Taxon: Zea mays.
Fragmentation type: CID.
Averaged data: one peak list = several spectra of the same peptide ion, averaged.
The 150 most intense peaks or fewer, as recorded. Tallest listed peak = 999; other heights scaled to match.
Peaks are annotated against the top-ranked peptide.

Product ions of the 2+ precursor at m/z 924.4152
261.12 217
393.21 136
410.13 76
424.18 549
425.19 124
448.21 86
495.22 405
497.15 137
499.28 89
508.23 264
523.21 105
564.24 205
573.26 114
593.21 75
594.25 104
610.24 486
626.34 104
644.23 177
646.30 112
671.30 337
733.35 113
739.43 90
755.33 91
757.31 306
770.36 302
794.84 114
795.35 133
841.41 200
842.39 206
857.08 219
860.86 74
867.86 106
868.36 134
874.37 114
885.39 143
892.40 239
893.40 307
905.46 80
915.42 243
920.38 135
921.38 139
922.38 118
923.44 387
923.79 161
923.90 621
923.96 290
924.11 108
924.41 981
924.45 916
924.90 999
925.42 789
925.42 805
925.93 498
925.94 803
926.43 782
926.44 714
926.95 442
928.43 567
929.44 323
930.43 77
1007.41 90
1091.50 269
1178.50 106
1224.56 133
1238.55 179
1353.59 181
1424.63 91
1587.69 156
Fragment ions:
ion	m/z
b2+	261.12
y3+	393.21
b3+	424.18
b3+ isotope	425.19
b4+	495.22
internal-M(+15.99)YAD	497.15
y4+	508.23
b5+	610.24
y5+	671.30
b6+	757.31
y6+	770.36
y7+	841.41
y14++	867.86
y14++ isotope	868.36
p-CH4SO++	892.40
p-H2O++	915.42
b7+	920.38
b7+ isotope	921.38
b7+ 2nd isotope	922.38
y8+	928.43
y8+ isotope	929.44
y8+ 2nd isotope	930.43
b8+	1007.41
y9+	1091.50
y10+	1238.55
y11+	1353.59
y12+	1424.63
y13+	1587.69
Sequence: IM(+15.99)YADFYSAVYDM(+15.99)VK
Probability: 0.99
Modifications: oxidation on M2 and oxidation on M13
Formula: C85H122N16O26S2
Calculated mass: 1846.8158 Da
Cleavages seen: 12 of 14